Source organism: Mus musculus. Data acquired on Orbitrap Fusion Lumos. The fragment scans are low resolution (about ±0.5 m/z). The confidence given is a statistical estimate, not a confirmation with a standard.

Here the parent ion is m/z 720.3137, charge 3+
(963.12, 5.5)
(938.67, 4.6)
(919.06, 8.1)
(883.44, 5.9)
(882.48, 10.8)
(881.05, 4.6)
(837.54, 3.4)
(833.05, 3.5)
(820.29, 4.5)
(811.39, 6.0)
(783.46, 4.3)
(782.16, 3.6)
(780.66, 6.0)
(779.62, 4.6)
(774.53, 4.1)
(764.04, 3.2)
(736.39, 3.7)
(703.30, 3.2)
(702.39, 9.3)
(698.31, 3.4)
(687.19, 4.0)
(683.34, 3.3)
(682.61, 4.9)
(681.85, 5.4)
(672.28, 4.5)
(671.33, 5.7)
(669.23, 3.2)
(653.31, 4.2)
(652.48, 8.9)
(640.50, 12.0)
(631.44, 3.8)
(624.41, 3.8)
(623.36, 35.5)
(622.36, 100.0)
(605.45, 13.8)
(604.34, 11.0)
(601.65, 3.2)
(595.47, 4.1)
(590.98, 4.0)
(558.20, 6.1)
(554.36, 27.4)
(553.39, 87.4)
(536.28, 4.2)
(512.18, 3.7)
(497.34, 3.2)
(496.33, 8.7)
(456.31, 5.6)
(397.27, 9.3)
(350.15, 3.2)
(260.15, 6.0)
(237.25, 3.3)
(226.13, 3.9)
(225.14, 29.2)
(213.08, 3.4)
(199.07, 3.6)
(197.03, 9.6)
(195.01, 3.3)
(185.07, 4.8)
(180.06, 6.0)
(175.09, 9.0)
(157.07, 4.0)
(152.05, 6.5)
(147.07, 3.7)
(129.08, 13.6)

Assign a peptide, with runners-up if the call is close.
HSPTEDDES(ph)AKAEADVHLK
Confidence: 0.99
Other contenders: none found

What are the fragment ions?
- y1-18, 129.08
- y1, 147.07
- a2, 197.03
- b2, 225.14
- y2, 260.15
- y3, 397.27
- y4, 496.33
- y4 iso1, 497.34
- y12-98^2, 640.50
- b15-98^2, 783.46
- y7, 811.39
- b16-98^2, 833.05
- y8, 882.48
- y8 iso1, 883.44
- y17-98^2, 919.06